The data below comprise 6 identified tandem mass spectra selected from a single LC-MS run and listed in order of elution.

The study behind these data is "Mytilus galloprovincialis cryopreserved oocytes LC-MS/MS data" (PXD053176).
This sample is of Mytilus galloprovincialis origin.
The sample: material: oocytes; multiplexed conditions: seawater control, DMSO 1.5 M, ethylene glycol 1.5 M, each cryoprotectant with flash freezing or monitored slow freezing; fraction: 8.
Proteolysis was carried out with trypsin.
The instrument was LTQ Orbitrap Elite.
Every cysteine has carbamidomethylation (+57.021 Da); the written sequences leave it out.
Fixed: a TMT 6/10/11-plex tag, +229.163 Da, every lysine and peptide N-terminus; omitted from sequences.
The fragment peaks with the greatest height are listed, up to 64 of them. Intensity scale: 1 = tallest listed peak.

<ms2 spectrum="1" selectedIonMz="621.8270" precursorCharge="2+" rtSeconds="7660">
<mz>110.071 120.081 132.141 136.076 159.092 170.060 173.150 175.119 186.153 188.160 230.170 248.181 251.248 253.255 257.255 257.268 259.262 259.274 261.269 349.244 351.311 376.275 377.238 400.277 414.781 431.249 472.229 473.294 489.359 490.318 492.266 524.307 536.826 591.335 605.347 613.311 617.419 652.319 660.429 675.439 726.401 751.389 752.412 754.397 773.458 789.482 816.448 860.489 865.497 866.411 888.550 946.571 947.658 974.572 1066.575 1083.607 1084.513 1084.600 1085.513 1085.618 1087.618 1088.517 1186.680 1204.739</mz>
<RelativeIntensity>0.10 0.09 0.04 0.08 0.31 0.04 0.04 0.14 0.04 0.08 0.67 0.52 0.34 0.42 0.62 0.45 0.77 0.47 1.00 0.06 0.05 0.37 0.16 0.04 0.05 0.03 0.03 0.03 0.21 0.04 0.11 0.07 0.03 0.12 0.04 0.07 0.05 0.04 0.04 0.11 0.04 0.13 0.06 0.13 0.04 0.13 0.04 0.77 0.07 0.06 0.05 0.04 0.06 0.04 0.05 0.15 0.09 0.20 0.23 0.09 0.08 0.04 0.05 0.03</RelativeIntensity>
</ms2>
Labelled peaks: tag ion at 230.170; imm(W) at 159.092; b1 at 377.238; y1 at 175.119; y5 at 751.389; b4 at 754.397; b3 at 591.335; b2 at 492.266; imm(F) at 120.081; imm(Y) at 136.076; precursor-NH3^2 at 613.311; y6 at 866.411; a1 at 349.244; a4 at 726.401; y4 at 652.319; y3-NH3 at 472.229
Proposed sequence: FDVYWQR (probable, 90%)
Mods: only the fixed ones | Precursor mass error: -0.1 ppm | Bonds covered: 5 of 6

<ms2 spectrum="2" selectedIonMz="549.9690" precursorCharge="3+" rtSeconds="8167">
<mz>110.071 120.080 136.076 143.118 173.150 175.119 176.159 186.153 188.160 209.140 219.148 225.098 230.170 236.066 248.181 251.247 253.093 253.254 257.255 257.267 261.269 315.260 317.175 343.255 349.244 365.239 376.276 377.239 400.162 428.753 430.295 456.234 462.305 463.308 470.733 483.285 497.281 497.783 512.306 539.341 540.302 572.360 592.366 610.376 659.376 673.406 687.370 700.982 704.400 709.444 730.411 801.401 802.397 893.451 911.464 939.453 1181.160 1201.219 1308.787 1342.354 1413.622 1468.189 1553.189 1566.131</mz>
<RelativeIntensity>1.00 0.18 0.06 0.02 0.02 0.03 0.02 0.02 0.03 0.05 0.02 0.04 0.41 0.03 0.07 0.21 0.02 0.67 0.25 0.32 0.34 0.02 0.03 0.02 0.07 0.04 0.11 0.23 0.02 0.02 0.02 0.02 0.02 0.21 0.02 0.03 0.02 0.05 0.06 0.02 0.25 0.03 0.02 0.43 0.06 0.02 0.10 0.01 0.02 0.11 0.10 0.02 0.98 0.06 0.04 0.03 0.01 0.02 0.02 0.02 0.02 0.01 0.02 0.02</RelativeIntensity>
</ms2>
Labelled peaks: imm(H) at 110.071; b4 at 802.397; y3 at 610.376; tag ion at 230.170; b2 at 540.302; b1 at 377.239; y2 at 463.308; imm(F) at 120.080; y1 at 376.276; y4 at 709.444; b3 at 687.370; a1 at 349.244; imm(Y) at 136.076; a3 at 659.376; a2 at 512.306; a5 at 911.464; int(DH-CO) at 225.098; b5 at 939.453; int(FDH) at 400.162; int(DH) at 253.093; y3-H2O at 592.366
Proposed sequence: FYFDHVFSK (secure, 99%)
Mods: only the fixed ones | Precursor mass error: -0.7 ppm | Bonds covered: 8 of 8

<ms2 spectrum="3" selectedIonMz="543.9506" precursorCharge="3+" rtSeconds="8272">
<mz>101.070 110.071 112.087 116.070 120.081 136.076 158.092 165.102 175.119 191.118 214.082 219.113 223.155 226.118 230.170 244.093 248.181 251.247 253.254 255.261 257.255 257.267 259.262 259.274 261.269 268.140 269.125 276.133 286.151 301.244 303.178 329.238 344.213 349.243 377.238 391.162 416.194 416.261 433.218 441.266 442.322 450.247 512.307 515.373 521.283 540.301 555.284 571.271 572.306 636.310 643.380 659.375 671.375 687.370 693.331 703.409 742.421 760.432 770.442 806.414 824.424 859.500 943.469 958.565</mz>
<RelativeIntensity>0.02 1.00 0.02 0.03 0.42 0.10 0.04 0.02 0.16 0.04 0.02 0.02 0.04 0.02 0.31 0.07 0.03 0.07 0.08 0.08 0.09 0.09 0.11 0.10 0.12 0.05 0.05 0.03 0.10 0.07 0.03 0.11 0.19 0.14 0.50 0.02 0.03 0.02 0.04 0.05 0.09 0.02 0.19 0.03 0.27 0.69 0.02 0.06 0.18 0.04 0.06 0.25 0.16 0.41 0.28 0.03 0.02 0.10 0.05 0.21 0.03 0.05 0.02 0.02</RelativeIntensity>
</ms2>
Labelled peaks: imm(H) at 110.071; b2 at 540.301; b1 at 377.238; imm(F) at 120.081; b3 at 687.370; tag ion at 230.170; y6 at 693.331; y4 at 521.283; a3 at 659.375; y7 at 806.414; a2 at 512.307; y1 at 175.119; a1 at 349.243; imm(Y) at 136.076; y2-NH3 at 286.151; int(GDA) at 244.093; y5 at 636.310; y1-NH3 at 158.092; int(AF-CO) at 191.118; y3-NH3 at 433.218; int(FQ) at 276.133; b4 at 824.424; y2 at 303.178; imm(Q) at 101.070; y8 at 943.469; int(AF) at 219.113; y3 at 450.247; int(GDAF) at 391.162; imm(R-NH3) at 112.087; b7^2 at 555.284
Proposed sequence: FYFHLGDAFQR (secure, 99%)
Mods: only the fixed ones | Precursor mass error: -0.2 ppm | Bonds covered: 10 of 10
Likely co-fragmented peptide: NPMVVVGSSILQR/3 at m/z 543.65, with y3 at 416.261; b2 at 441.266; b3 at 572.306; b4 at 671.375; y6 at 703.409; y7 at 760.432; b5 at 770.442; y8 at 859.500; y9 at 958.565

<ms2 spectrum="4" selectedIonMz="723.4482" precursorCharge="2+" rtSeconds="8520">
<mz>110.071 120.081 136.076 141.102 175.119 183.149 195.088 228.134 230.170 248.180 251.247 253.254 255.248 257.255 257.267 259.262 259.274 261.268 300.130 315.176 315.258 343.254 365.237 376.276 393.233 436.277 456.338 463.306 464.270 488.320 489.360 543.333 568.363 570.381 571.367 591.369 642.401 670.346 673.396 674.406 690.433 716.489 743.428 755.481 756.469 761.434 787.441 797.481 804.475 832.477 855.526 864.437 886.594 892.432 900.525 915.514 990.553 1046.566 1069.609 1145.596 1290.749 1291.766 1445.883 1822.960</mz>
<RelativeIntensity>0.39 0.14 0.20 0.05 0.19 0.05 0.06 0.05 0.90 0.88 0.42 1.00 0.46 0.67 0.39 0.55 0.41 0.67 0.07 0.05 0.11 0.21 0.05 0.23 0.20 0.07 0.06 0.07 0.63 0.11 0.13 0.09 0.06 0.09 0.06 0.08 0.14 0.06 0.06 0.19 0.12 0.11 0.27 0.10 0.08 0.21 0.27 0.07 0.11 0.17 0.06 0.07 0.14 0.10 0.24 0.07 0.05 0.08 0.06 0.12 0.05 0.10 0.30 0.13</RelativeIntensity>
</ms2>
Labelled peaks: tag ion at 230.170; precursor at 1445.883; y1 at 376.276; b1 at 343.254; y4 at 690.433; a1 at 315.258; b3 at 570.381; y3 at 591.369; b4 at 756.469; y2 at 463.306; b5 at 855.526; b2 at 456.338; y6 at 990.553
Proposed sequence: LLNWVQSK (probable, 90%)
Mods: only the fixed ones | Precursor mass error: +0.7 ppm | Bonds covered: 7 of 7

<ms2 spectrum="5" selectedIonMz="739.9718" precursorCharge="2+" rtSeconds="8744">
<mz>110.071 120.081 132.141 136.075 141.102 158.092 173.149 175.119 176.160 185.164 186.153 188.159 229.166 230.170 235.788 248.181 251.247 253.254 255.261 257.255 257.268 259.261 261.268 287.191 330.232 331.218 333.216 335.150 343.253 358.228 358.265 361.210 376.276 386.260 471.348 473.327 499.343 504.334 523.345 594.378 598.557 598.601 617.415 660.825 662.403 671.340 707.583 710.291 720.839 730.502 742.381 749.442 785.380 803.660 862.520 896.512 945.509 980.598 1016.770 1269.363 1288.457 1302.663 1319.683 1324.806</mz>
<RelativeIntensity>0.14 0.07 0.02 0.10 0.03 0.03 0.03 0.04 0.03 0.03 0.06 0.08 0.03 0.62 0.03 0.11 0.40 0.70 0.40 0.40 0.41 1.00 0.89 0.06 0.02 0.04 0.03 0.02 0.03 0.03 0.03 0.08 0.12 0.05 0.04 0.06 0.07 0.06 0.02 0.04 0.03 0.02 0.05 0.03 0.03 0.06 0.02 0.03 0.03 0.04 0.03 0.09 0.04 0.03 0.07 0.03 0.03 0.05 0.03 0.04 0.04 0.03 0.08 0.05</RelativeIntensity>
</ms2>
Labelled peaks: tag ion at 230.170; y1 at 376.276; imm(Y) at 136.075; b5 at 749.442; b3 at 499.343; b6 at 862.520; y2 at 504.334; b1 at 287.191; y3 at 617.415; b2 at 386.260; y6 at 980.598; y4 at 730.502; a3 at 471.348; b4 at 662.403; a2 at 358.265
Proposed sequence: GVLYSLIQK (probable, 90%)
Mods: only the fixed ones | Precursor mass error: +1.1 ppm | Bonds covered: 8 of 8

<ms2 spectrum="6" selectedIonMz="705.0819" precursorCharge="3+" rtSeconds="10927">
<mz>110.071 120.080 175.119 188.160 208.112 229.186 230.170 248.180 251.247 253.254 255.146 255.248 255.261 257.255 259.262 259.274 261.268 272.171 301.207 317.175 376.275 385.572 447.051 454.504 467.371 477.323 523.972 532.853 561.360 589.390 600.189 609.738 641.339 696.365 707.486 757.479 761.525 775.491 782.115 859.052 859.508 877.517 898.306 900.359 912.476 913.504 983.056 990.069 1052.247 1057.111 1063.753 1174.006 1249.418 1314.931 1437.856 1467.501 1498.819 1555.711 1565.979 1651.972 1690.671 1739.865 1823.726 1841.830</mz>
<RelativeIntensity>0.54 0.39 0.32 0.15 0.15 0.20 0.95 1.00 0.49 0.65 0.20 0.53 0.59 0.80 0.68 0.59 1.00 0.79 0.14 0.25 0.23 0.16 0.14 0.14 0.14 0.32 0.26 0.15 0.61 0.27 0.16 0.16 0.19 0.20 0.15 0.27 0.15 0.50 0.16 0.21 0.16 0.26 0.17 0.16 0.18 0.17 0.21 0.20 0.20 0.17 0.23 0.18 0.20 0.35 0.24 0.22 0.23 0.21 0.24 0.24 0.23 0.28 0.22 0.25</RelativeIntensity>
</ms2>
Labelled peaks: tag ion at 230.170; b3 at 561.360; b5 at 775.491; imm(F) at 120.080; y2 at 477.323; b5-H2O at 757.479; y6 at 877.517; y1 at 376.275; precursor^2 at 1057.111; y6-H2O at 859.508; b1 at 301.207
Proposed sequence: AFIITINSFGTELTK (probable, 90%)
Mods: only the fixed ones | Precursor mass error: +0.1 ppm | Bonds covered: 6 of 14